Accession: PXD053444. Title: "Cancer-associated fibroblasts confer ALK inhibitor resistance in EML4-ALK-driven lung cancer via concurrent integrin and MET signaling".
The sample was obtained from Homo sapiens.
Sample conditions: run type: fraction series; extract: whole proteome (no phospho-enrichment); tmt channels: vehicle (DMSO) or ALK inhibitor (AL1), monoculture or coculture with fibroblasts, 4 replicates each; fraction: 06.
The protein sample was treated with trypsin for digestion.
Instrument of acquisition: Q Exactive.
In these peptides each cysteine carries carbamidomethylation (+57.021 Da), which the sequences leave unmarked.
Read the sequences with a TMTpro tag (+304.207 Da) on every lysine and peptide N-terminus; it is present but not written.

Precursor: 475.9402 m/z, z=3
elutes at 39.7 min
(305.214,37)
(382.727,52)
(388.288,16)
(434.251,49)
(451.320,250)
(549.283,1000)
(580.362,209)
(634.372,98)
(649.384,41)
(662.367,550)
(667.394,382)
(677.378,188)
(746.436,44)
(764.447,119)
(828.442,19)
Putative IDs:
* EDIPSEK	99%
Modifications: only the fixed ones
Calculated mass: 1424.8008 Da
Precursor error: -1.4 ppm
Share of listed intensity explained: 92%
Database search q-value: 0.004
Protein: Astrocytic phosphoprotein PEA-15 (PEA15, Q15121)
Species: Homo sapiens
Fragment assignments:
m/z 451.320: y1
m/z 580.362: y2
m/z 667.394: y3
m/z 764.447: y4
m/z 382.727: y4^2+
m/z 549.283: b2
m/z 662.367: b3
m/z 649.384: y3-H2O
m/z 746.436: y4-H2O
m/z 828.442: b5-H2O
m/z 634.372: a3
m/z 305.214: whole tag